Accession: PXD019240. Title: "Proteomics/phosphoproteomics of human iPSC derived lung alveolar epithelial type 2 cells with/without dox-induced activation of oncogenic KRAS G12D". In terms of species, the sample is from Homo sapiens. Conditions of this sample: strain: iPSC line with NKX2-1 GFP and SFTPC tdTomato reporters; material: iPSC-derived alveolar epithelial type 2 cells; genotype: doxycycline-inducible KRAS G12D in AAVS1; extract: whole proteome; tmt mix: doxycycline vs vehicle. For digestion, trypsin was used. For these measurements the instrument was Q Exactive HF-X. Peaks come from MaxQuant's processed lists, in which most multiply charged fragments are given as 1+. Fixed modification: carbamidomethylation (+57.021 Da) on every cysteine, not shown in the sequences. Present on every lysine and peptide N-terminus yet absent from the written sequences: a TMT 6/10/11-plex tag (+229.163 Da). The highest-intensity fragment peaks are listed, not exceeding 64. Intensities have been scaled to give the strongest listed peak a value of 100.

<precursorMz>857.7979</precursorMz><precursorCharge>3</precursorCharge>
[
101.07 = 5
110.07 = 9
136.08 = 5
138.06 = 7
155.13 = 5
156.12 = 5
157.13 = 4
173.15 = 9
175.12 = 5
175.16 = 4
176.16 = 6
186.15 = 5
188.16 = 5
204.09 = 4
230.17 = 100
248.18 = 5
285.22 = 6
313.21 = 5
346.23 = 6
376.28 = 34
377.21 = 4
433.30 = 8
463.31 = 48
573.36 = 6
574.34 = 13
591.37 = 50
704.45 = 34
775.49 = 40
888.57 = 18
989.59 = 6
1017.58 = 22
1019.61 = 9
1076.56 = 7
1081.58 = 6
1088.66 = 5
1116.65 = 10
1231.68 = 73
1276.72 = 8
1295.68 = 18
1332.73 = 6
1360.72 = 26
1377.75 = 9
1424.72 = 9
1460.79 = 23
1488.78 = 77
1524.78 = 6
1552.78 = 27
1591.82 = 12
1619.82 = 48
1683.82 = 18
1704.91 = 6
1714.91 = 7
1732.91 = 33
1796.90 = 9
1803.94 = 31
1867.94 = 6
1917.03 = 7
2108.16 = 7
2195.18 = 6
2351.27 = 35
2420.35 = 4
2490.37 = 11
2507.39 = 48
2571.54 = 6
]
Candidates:
- M[Oxidation]SMKEVDEQMLAIQSK (70%)
- MSM[Oxidation]KEVDEQMLAIQSK (25%)
Fragment matches, taking the likeliest candidate:
y1+: 376.28
y2+: 463.31
y3+: 591.37
y4+: 704.45
y5+: 775.49
y6+: 888.57
y7+: 1019.61
y8++: 574.34
y9+: 1276.72
y14+: 2108.16
y15+: 2195.18
b1+: 377.21
b5+: 1081.58
b7+: 1295.68
b8+: 1424.72
b9+: 1552.78
b10+: 1683.82
b11+: 1796.90
b12+: 1867.94
y3-H2O+: 573.36
b5-CH4SO+: 1017.58
b6-CH4SO+: 1116.65
b7-CH4SO+: 1231.68
b8-CH4SO+: 1360.72
b9-CH4SO+: 1488.78
b10-CH4SO+: 1619.82
b11-CH4SO+: 1732.91
b12-CH4SO+: 1803.94
b13-CH4SO+: 1917.03
a9+: 1524.78
immonium Q: 101.07
intact tag: 230.17